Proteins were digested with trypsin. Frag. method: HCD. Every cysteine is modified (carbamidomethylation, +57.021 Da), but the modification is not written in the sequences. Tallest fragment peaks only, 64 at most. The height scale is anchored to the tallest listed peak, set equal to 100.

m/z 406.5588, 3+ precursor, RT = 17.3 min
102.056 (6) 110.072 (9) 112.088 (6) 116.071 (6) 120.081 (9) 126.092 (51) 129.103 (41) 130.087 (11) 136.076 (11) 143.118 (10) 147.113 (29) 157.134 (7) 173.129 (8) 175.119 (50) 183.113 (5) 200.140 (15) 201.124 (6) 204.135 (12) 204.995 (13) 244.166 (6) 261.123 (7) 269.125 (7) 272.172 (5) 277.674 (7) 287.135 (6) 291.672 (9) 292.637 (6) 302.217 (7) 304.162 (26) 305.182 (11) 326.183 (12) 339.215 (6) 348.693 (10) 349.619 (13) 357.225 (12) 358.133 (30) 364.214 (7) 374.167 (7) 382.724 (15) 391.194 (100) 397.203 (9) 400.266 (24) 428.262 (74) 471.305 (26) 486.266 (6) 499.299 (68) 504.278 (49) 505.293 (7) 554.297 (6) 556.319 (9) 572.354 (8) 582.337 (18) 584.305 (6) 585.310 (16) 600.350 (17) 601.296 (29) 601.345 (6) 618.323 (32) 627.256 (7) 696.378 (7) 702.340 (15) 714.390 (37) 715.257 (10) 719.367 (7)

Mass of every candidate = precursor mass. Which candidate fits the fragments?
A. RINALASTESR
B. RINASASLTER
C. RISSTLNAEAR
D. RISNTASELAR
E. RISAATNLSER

Candidate E.

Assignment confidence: 0.99
Fragment annotation: 102.06: imm E, 112.09: imm R-NH3, 173.13: internal IS-CO, 175.12: y1, 183.11: internal IS-H2O, 201.12: internal IS, 287.14: y2-NH3, 291.67: b6-H2O^2, 304.16: y2, 339.22: b3-H2O, 348.69: b7-H2O^2, 357.23: b3, 374.17: y3-NH3, 391.19: y3, 400.27: a4, 428.26: b4, 471.31: a5, 486.27: y4-H2O, 499.30: b5, 504.28: y4, 572.35: a6, 582.34: b6-H2O, 600.35: b6, 601.30: y5-NH3, 618.32: y5, 696.38: b7-H2O, 702.34: y6-NH3, 714.39: b7, 719.37: y6